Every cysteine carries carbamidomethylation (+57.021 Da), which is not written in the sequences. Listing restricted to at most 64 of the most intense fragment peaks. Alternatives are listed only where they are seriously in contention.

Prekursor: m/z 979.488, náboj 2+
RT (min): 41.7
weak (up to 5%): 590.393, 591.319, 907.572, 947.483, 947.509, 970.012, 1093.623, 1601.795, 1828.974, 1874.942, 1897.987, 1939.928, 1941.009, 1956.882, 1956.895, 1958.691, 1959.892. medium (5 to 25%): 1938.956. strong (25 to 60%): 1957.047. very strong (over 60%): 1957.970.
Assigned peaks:
  590.393 y5
  907.572 y8 +GFL
  1093.623 y10 +GE
  1601.795 y14
  947.483 p-CH4SO^2
  1957.970 p
Putative peptide: AGIDM[Oxidation]DM[Oxidation]VGEGFLTTLKK
Certainty: 60%
Next best: none of these (confidence 40%)

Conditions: Sample source (organism): Chryseobacterium nematophagum. Conditions of this sample: material: culture supernatant (secreted proteins); time: overnight culture; extract: TCA precipitation. The enzyme used for digestion was trypsin. The data come from timsTOF HT.